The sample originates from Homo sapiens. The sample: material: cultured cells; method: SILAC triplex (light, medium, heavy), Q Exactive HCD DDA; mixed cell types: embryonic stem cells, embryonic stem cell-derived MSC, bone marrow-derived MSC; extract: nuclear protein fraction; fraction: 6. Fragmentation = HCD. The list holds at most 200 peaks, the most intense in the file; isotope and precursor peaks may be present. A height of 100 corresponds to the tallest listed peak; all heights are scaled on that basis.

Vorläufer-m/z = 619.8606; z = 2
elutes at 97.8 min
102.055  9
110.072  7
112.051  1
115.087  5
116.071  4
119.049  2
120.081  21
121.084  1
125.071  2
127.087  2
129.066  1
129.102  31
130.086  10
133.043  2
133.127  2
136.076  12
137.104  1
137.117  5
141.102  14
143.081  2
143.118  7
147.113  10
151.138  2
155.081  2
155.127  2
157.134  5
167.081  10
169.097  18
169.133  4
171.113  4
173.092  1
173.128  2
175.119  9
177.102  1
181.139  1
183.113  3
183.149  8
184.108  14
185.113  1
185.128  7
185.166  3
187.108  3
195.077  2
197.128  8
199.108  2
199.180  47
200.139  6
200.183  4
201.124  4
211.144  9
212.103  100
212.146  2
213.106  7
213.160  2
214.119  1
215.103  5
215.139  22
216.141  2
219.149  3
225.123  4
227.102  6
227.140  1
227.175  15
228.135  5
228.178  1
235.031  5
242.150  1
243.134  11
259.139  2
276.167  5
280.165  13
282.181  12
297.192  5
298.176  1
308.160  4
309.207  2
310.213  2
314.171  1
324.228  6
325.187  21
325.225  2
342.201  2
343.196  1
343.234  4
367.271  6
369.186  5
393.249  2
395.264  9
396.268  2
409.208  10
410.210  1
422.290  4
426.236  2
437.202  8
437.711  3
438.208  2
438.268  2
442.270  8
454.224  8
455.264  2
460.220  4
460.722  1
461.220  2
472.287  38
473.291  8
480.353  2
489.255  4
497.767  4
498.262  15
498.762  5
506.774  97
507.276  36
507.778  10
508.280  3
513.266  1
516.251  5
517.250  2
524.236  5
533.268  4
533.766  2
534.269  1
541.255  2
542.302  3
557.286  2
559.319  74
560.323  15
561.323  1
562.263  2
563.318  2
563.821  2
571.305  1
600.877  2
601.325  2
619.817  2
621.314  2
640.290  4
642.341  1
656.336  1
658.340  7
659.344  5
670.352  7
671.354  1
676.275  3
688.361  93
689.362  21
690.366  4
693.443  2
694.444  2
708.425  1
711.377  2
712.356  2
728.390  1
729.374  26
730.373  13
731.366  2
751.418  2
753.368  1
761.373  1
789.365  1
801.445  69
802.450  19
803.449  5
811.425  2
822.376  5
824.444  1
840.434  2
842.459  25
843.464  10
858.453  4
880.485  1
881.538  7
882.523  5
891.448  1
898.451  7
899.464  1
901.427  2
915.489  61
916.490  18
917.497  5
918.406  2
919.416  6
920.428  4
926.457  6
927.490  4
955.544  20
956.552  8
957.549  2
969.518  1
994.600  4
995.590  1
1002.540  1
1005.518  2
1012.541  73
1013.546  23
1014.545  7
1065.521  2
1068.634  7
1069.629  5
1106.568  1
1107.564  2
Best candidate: LLPNIESPVTR
Confidence: 0.99
Mods: none
Explained intensity: 63%
Cleavages seen: 9 of 10
Taxon: Homo sapiens
Neutral mass: 1237.707 Da
Explained peaks:
175.119,y1
276.167,y2
472.287,y4
559.319,y5
280.165,y5++
688.361,y6
801.445,y7
915.489,y8
1012.541,y9
506.774,y9++
563.318,y10++
227.175,b2
324.228,b3
438.268,b4
259.139,y2-NH3
455.264,y4-NH3
670.352,y6-H2O
497.767,y9-H2O++
498.262,y9-NH3++
199.180,a2
169.133,internal PV-CO
173.128,internal VT-CO
183.113,internal VT-H2O
183.149,internal LP-CO
184.108,internal PN-CO
197.128,internal PV
200.139,internal NI-CO
201.124,internal VT
211.144,internal LP
212.103,internal PN
215.139,internal IE-CO
225.123,internal IE-H2O
228.135,internal NI
243.134,internal IE
298.176,internal PVT
325.187,internal LPN
102.055,immonium E
185.113,internal PN-CO 13C
200.183,a2 13C
212.146,internal LP 13C
213.106,internal PN 13C
216.141,internal IE-CO 13C
228.178,b2 13C
473.291,y4 13C
498.762,y9-NH3++ 13C
507.276,y9++ 13C
507.778,y9++ 13C2
508.280,y9++ 13C3
560.323,y5 13C
561.323,y5 13C2
563.821,y10++ 13C
671.354,y6-H2O 13C
689.362,y6 13C
690.366,y6 13C2
802.450,y7 13C
803.449,y7 13C2
916.490,y8 13C
917.497,y8 13C2
1013.546,y9 13C
1014.545,y9 13C2